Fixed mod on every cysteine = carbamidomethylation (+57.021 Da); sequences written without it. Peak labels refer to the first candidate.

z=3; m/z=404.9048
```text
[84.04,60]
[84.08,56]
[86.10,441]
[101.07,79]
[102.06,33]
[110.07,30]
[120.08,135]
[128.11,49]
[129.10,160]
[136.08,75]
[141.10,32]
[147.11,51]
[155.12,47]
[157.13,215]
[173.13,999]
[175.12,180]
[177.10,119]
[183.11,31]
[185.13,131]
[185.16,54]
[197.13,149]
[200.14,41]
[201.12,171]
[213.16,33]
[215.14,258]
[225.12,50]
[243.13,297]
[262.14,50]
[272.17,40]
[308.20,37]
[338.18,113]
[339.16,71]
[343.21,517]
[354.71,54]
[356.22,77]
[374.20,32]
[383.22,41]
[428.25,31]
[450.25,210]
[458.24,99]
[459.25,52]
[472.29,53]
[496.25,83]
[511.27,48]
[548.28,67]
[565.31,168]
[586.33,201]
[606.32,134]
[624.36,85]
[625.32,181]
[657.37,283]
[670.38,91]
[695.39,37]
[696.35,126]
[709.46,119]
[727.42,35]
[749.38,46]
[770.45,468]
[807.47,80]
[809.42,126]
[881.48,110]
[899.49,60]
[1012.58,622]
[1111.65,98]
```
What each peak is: 175.12 is y1 | 343.21 is y3 | 458.24 is y4 | 586.33 is y5 | 657.37 is y6 | 770.45 is y7 | 899.49 is y8 | 450.25 is y8(2+) | 1012.58 is y9 | 1111.65 is y10 | 201.12 is b2 | 881.48 is y8-H2O | 183.11 is b2-H2O | 173.13 is a2 | 157.13 is int. LA-CO | 185.13 is int. LA | 185.16 is int. VL-CO | 200.14 is int. AK | 213.16 is int. VL | 215.14 is int. LE-CO | 225.12 is int. LE-H2O | 243.13 is int. LE | 356.22 is int. LEL | 428.25 is int. LAKD | 84.04 is imm(E-H2O) | 84.08 is imm(K-NH3) | 86.10 is imm(L/I) | 102.06 is imm(E)
Leading candidate: TVLELAKDPAR [99%]
PTMs: none
Formula: C53H93N15O17
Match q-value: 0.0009
Neutral mass: 1211.693 Da
Order taken from the database: P9-A10

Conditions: The sample originates from Arabidopsis thaliana. Sample details: strain: Col-0; material: root; treatment: biotin 150 µM, 1 h; extract: streptavidin pull-down of biotinylated proteins. The sample was digested using trypsin. Acquisition was done on Q Exactive HF. The software merged each recognised isotope cluster into one peak at charge 1.